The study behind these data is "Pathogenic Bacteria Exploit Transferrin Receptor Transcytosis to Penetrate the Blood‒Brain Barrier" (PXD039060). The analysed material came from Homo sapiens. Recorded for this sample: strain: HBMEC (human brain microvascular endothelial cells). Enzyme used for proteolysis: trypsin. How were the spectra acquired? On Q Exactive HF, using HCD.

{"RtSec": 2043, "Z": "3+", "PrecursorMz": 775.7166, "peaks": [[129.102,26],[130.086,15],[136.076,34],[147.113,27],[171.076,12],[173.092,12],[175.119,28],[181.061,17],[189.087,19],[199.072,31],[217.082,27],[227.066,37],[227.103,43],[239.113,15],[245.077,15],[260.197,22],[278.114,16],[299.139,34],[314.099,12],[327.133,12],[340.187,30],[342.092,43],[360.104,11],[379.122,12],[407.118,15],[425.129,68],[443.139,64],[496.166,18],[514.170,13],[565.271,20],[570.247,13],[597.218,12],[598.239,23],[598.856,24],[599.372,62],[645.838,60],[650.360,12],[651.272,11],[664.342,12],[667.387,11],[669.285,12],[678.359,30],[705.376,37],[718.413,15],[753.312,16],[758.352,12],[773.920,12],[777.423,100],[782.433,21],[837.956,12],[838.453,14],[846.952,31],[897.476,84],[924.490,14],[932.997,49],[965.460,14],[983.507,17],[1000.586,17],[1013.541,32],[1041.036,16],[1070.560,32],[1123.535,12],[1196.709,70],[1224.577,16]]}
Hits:
  EDDTATEETHPVSWKPEIIK, 99%
PTMs: none; Monoisotopic mass: 2324.1172 Da; Error: +4.6 ppm; Share of listed intensity explained: 48%; Bond coverage: 12 of 19; From protein: Pleiotropic regulator 1 (PLRG1, O43660); Protein positions: 491-510; Organism: Homo sapiens
Assigned peaks: 897.48 y15²⁺, 1196.71 y10, 443.14 b4-H2O, 599.37 y5, 933.00 y16²⁺, 227.10 PE internal, 342.09 b3-H2O, 227.07 b2-H2O, 846.95 y14²⁺, 340.19 PEI internal, 147.11 y1, 217.08 a2, 129.10 y1-H2O, 598.86 y10²⁺, 260.20 y2, 782.43 y13²⁺, 1000.59 y8, 1041.04 y18²⁺, 245.08 b2, 130.09 y1-NH3, 239.11 TH internal, 924.49 y16-NH3²⁺, 773.92 y13-NH3²⁺, 173.09 TA internal, 360.10 b3, 667.39 y11²⁺